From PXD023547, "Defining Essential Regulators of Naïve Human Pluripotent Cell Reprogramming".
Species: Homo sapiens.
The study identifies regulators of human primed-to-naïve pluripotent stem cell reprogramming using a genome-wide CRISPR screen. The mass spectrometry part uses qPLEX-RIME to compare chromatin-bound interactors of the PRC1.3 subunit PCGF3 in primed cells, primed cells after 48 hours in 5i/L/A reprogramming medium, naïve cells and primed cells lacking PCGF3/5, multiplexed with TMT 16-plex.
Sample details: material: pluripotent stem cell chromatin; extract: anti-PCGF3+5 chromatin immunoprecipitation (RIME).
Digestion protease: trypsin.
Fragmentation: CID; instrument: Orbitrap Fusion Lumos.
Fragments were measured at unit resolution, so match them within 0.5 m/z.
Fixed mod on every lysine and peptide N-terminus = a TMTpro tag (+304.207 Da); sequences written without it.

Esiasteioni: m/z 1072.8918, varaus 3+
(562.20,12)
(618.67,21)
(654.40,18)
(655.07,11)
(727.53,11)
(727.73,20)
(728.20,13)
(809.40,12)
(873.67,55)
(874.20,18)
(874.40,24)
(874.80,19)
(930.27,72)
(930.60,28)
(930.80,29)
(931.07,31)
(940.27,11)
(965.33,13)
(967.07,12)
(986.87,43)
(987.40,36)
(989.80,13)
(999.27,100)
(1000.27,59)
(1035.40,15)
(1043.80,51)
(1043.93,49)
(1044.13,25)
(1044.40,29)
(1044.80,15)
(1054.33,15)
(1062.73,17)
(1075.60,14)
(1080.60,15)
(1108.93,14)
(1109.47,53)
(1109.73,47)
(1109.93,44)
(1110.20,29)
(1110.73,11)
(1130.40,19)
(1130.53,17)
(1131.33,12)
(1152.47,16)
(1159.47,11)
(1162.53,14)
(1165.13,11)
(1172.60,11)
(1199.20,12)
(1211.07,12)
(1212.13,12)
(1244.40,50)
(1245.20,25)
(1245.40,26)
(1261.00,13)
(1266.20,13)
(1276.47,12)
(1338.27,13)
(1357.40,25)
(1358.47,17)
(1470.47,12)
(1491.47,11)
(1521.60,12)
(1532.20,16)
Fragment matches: y_8 at 999.27; y_9 +M at 1130.40; y_10 +N at 1244.40; y_11 +L at 1357.40; y_12 +I at 1470.47; b_5^2 at 618.67; b_6^2 +A at 654.40; b_8^2 +FY at 809.40; b_9^2 +E at 873.67; b_10^2 +I at 930.27; b_11^2 +L at 986.87; b_12^2 +N at 1043.80; b_13^2 +M at 1109.47; b_20^2 at 1521.60; y_8 isotope at 1000.27; y_10 isotope at 1245.20; y_11 isotope at 1358.47
Sequence: KEQQNAFYEILNMPNLNEEQR (confidence 99%)
Formula: C128[13C]14H224N34[15N]4O44S
Calculated mass: 3215.6530 Da
Explained intensity: 43%
Backbone bonds with an ion: 9 of 20
Protein match: Immunoglobulin G-binding protein A (spa, P38507)
Protein positions: 160-180
Protein's organism: Staphylococcus aureus
Termini: one end was not made by the enzyme
Order not fixed by the main ion series: K1-N5, F7-Y8, P14-Q20